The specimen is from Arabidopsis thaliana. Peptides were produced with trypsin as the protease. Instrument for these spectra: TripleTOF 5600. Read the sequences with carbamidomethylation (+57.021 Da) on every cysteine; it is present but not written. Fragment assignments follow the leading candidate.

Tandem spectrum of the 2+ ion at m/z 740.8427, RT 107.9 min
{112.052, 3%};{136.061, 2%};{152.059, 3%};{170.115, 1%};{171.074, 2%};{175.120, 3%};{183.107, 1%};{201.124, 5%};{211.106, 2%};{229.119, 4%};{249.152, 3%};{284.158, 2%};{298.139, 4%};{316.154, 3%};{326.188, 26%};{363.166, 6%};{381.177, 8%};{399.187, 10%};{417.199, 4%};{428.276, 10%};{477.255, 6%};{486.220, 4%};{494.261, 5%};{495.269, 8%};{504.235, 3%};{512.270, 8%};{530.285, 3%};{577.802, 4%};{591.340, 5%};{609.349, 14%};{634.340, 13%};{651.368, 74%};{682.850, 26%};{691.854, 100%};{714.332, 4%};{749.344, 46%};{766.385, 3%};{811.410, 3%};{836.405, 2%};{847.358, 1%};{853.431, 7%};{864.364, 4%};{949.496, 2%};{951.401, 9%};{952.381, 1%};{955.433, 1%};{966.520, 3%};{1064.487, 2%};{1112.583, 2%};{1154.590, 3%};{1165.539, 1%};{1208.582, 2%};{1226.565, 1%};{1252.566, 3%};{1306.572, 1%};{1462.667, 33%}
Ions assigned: 175.120 -> y1, 428.276 -> y3, 749.344 -> y6, 864.364 -> y7, 951.401 -> y8, 1064.487 -> y9, 1165.539 -> y10, 1252.566 -> y11, 229.119 -> b2, 316.154 -> b3, 417.199 -> b4, 530.285 -> b5, 1306.572 -> b12, 651.368 -> y6-H3PO4, 326.188 -> y6-H3PO4^2, 766.385 -> y7-H3PO4, 847.358 -> y7-NH3, 853.431 -> y8-H3PO4, 966.520 -> y9-H3PO4, 1154.590 -> y11-H3PO4, 577.802 -> y11-H3PO4^2, 211.106 -> b2-H2O, 298.139 -> b3-H2O, 399.187 -> b4-H2O, 512.270 -> b5-H2O, 714.332 -> b7-H2O, 955.433 -> b10-H3PO4, 1208.582 -> b12-H3PO4, 201.124 -> a2, 691.854 -> precursor-H3PO4^2
Putative peptide: EVSTLSDPGS(+79.97)PRR
Conf.: 0.99
Alternatives: none
Mods: phosphorylation on S10; Chemical formula: C57H98N19O25P; Theoretical neutral mass: 1479.6719 Da; Measured neutral mass: 1479.671 Da